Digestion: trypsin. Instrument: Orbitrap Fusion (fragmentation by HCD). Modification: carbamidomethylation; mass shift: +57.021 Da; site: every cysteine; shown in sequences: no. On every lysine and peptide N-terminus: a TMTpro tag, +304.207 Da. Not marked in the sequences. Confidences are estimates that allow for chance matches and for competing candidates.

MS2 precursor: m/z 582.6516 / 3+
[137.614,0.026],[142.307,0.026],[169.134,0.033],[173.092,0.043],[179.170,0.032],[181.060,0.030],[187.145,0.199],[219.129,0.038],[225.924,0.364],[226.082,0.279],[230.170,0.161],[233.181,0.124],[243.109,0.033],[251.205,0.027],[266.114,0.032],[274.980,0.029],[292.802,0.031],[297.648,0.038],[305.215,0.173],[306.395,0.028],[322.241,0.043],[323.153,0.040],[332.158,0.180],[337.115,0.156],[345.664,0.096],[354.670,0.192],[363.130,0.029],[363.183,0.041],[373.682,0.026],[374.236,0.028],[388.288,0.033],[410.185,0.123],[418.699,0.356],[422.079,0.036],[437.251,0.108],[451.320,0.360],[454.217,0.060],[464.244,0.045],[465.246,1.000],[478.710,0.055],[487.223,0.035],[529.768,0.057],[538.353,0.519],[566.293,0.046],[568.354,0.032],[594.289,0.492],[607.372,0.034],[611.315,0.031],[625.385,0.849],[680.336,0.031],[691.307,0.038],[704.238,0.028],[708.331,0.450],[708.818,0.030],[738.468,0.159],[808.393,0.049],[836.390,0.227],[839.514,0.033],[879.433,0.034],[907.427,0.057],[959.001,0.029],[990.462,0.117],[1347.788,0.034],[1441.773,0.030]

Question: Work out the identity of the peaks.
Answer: 451.32 -> y_1; 538.35 -> y_2; 625.39 -> y_3; 738.47 -> y_4; 839.51 -> y_5; 465.25 -> b_1; 594.29 -> b_2; 708.33 -> b_3; 836.39 -> b_4; 907.43 -> b_5; 607.37 -> y_3-18; 691.31 -> b_3-17; 990.46 -> b_6-18; 437.25 -> a_1; 566.29 -> a_2; 680.34 -> a_3; 808.39 -> a_4; 879.43 -> a_5; 173.09 -> internal AT; 243.11 -> internal NQ; 305.22 -> tag ion

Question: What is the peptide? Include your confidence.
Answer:
1. CENQATISSK: high

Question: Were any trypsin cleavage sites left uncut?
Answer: No missed cleavages.

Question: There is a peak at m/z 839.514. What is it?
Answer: Identity of m/z 839.514: y_5 - the last 5 residues (TISSK), charge 1+.

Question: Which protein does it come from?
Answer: Albumin (Alb, P02770), residues 289 to 298.

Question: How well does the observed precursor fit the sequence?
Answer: Using the theoretical m/z of 582.6498, one obtains an error of +3.1 ppm.